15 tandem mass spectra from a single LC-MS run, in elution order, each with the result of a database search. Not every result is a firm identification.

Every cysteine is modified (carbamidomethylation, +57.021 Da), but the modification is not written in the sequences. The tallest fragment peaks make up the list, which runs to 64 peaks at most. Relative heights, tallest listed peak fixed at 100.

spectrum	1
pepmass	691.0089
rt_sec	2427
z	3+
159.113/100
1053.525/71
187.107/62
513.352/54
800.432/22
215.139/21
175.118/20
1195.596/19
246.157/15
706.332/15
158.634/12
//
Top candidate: SVLENM(+15.99)VSAAPHITETEAR
Confidence: 0.90
Precursor mass error: -0.1 ppm
Order not shown by the fragments: S1-V2, L3-S8, P11-I13, T14-E17
Annotation:
* 159.113 = a2
* 175.118 = y1
* 187.107 = b2
* 215.139 = int. IT
* 246.157 = y2
* 706.332 = y6
* 1053.525 = y9
* 1195.596 = y11

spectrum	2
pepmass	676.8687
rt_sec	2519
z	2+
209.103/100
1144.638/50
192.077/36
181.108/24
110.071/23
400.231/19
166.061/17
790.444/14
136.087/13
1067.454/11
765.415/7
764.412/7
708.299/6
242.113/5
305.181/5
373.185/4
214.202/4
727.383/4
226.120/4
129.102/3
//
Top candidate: AHPGSLPQFITGK
Confidence: 0.90
Precursor mass error: -1.5 ppm
Order not shown by the fragments: A1-H2, P3-L6, P7-I10, T11-K13
Annotation:
* 110.071 = imm. H
* 129.102 = y1-H2O
* 181.108 = a2
* 209.103 = b2
* 226.120 = int. PQ
* 242.113 = int. PGS
* 305.181 = y3
* 373.185 = int. PQF
* 790.444 = y7
* 1144.638 = y11

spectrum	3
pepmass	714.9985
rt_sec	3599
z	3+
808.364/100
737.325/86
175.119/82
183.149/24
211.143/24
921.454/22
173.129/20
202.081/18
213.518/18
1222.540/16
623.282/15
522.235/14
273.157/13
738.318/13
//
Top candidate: YKGLGEMDAEQLANTTMDR
Confidence: 0.90
Precursor mass error: +0.7 ppm
Order not shown by the fragments: Y1-Q11, T16-D18
Annotation:
* 175.119 = y1
* 522.235 = y4
* 623.282 = y5
* 737.325 = y6
* 808.364 = y7
* 921.454 = y8
* 1222.540 = b11

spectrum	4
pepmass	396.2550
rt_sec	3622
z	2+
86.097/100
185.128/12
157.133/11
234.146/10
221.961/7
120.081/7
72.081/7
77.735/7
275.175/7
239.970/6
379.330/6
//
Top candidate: LALFLSK
Confidence: 0.75
Annotation:
* 86.097 = imm. L/I
* 120.081 = imm. F
* 157.133 = a2
* 185.128 = b2
* 234.146 = y2

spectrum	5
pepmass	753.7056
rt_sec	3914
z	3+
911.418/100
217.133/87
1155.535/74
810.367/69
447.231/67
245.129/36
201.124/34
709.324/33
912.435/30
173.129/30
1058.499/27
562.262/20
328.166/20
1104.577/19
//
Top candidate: ISLTEKGEM(+15.99)VPFTTFDTNGR
Confidence: 0.90
Precursor mass error: +2.7 ppm
Order not shown by the fragments: I1-S2, L3-V10, T17-R20
Annotation:
* 173.129 = a2
* 201.124 = b2
* 217.133 = int. PF-CO
* 245.129 = int. PF
* 447.231 = y4
* 562.262 = y5
* 709.324 = y6
* 810.367 = y7
* 911.418 = y8
* 1058.499 = y9
* 1104.577 = b10
* 1155.535 = y10

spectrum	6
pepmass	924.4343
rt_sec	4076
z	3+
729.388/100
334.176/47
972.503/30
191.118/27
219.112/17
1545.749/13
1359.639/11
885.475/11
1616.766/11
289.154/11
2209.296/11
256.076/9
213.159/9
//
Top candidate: SVFAGTSDTAAFAADYSHSGVPGAEVTR
Confidence: 0.90
Precursor mass error: -0.9 ppm
Order not shown by the fragments: S1-F3, A4-F12, A14-H18, G20-V21, P22-R28
Annotation:
* 191.118 = int. FA-CO
* 219.112 = int. FA
* 334.176 = b3
* 729.388 = y7
* 885.475 = y9
* 972.503 = y10
* 1545.749 = y15
* 1616.766 = y16

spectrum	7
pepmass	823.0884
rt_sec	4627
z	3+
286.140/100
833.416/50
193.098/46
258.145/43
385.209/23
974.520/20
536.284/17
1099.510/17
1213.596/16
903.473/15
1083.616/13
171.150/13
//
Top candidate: DGLVVESGTVAQVLHEPAEPYTR
Confidence: 0.60
Annotation:
* 258.145 = a3
* 286.140 = b3
* 385.209 = b4
* 536.284 = y4
* 833.416 = y7
* 1099.510 = y9

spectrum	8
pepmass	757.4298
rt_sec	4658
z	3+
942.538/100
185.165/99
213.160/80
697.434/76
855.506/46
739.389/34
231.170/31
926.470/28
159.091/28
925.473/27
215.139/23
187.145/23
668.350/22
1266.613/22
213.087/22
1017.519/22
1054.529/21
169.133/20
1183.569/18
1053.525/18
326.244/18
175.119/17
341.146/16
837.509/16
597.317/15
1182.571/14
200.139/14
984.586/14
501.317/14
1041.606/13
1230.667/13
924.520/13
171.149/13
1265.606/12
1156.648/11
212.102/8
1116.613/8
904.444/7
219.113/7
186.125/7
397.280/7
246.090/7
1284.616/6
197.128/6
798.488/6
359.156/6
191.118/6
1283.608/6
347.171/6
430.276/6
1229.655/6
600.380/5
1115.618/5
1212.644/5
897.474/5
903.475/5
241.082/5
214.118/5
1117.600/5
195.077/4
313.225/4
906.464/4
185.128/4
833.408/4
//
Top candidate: LVLAKPNTFMNVSGTPVAALAR
Confidence: 0.99
Precursor mass error: +2.6 ppm
Order not shown by the fragments: L1-V2, K5-T8, A19-A21
Annotation:
* 169.133 = int. PV-CO
* 175.119 = y1
* 185.128 = int. LA
* 185.165 = a2
* 186.125 = int. NV-CO
* 197.128 = int. PV
* 200.139 = int. AK
* 212.102 = int. PN
* 213.160 = b2
* 214.118 = int. NV
* 246.090 = int. MN
* 313.225 = int. LAK
* 326.244 = b3
* 397.280 = b4
* 430.276 = y4
* 501.317 = y5
* 600.380 = y6
* 697.434 = y7
* 798.488 = y8
* 837.509 = b8
* 855.506 = y9
* 924.520 = y10-H2O
* 942.538 = y10
* 984.586 = b9
* 1041.606 = y11
* 1115.618 = b10
* 1212.644 = b11-NH3
* 1229.655 = b11

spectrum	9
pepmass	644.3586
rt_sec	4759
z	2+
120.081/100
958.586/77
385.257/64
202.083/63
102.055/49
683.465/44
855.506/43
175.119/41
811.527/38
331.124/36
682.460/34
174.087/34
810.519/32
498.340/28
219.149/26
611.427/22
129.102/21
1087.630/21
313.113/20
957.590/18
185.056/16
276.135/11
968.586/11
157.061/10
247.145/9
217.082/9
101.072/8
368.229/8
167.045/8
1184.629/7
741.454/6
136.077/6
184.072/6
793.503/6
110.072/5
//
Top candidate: NSEFQALLPIR
Confidence: 0.99
Precursor mass error: +3.4 ppm
Order not shown by the fragments: N1-S2, P9-I10
Annotation:
* 101.072 = imm. Q
* 102.055 = imm. E
* 120.081 = imm. F
* 174.087 = a2
* 175.119 = y1
* 184.072 = b2-H2O
* 185.056 = b2-NH3
* 202.083 = b2
* 217.082 = int. SE
* 276.135 = int. FQ
* 313.113 = b3-H2O
* 331.124 = b3
* 368.229 = y3-NH3
* 385.257 = y3
* 498.340 = y4
* 611.427 = y5
* 682.460 = y6
* 810.519 = y7
* 957.590 = y8

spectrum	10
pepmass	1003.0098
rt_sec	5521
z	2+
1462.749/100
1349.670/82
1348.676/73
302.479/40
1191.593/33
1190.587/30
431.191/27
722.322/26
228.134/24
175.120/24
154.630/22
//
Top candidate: STQNILSAANAVIGNNFDR
Confidence: 0.90
Precursor mass error: +1.3 ppm
Order not shown by the fragments: S1-N4, S7-A8, A9-I13, G14-D18
Annotation:
* 175.120 = y1
* 431.191 = b4
* 722.322 = y6
* 1190.587 = y11
* 1191.593 = y11 M+1
* 1348.676 = y13
* 1349.670 = y13 M+1

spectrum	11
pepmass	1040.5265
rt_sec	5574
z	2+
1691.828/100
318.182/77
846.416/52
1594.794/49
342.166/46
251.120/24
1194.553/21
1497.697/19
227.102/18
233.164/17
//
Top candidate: LFGAPPGFVGFEEGGQLTEK
Confidence: 0.90
Precursor mass error: +3.4 ppm
Order not shown by the fragments: L1-G3, G7-V9, G10-K20
Annotation:
* 233.164 = a2
* 318.182 = b3
* 846.416 = y16++
* 1194.553 = y11
* 1497.697 = y14
* 1594.794 = y15
* 1691.828 = y16

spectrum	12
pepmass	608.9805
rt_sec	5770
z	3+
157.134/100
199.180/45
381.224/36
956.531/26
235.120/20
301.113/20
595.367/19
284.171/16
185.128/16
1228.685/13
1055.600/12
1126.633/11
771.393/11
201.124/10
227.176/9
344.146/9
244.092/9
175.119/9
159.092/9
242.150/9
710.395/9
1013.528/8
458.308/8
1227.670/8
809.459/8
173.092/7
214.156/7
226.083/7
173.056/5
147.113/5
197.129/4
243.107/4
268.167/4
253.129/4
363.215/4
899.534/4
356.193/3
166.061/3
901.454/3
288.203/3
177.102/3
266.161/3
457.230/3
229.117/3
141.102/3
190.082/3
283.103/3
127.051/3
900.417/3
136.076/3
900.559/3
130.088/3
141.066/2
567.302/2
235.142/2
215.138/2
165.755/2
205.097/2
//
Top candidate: LLDDLNQLEGFWPHK
Confidence: 0.99
Precursor mass error: -0.5 ppm
Order not shown by the fragments: L5-Q7, L8-E9, G10-F11
Annotation:
* 130.088 = y1-NH3
* 147.113 = y1
* 159.092 = imm. W
* 199.180 = a2
* 227.176 = b2
* 266.161 = y2-H2O
* 284.171 = y2
* 344.146 = int. LDD
* 356.193 = int. LNQ
* 363.215 = y3-H2O
* 381.224 = y3
* 457.230 = b4
* 567.302 = y4
* 771.393 = y6
* 1013.528 = y8
Probable second peptide in the scan: AIGDQLTAVFVDHGLLR [z=3] - y1 175.119, b2 185.128, b3 242.150, y2 288.203, y4 458.308, y5 595.367, y6 710.395, y7 809.459, y8 956.531, y9 1055.600, y10 1126.633

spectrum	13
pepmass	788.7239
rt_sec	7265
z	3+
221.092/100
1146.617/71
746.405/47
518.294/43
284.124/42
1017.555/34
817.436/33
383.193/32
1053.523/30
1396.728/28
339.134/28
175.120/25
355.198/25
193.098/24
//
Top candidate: YGYPADVMAHLESLALDLETR
Confidence: 0.90
Precursor mass error: +1.3 ppm
Order not shown by the fragments: Y1-G2, Y3-A9, H10-L11, S13-L14, L16-D17, L18-T20
Annotation:
* 175.120 = y1
* 193.098 = a2
* 221.092 = b2
* 284.124 = int. PAD
* 383.193 = int. PADV
* 518.294 = y4
* 746.405 = y6
* 817.436 = y7
* 1017.555 = y9
* 1146.617 = y10
* 1396.728 = y12

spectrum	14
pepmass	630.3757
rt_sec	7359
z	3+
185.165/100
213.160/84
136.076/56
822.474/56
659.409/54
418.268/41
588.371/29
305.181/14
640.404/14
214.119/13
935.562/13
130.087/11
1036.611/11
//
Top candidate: LVLTAAAAAATLYAGILGTK
Confidence: 0.90
Precursor mass error: +1.0 ppm
Order not shown by the fragments: L1-V2, L3-A7, G15-I16, G18-K20
Annotation:
* 130.087 = y1-NH3
* 136.076 = imm. Y
* 185.165 = a2
* 213.160 = b2
* 214.119 = int. AAA
* 305.181 = y3
* 418.268 = y4
* 588.371 = y6
* 640.404 = b7
* 659.409 = y7
* 822.474 = y8
* 935.562 = y9
* 1036.611 = y10

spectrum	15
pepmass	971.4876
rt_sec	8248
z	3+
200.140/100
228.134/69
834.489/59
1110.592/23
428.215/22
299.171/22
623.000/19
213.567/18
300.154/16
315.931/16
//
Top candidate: NIAEVLEM(+15.99)PIEEAAEFFEPIQAIHR
Confidence: 0.60
Annotation:
* 200.140 = a2
* 228.134 = b2
* 299.171 = b3
* 300.154 = int. AEV
* 428.215 = b4
* 834.489 = y7
* 1110.592 = y9

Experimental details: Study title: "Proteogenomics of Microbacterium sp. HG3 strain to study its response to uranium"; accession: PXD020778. The sample is from Microbacterium sp. Sample details: strain: HG3. Proteolysis: trypsin. The spectra were recorded on Q Exactive HF.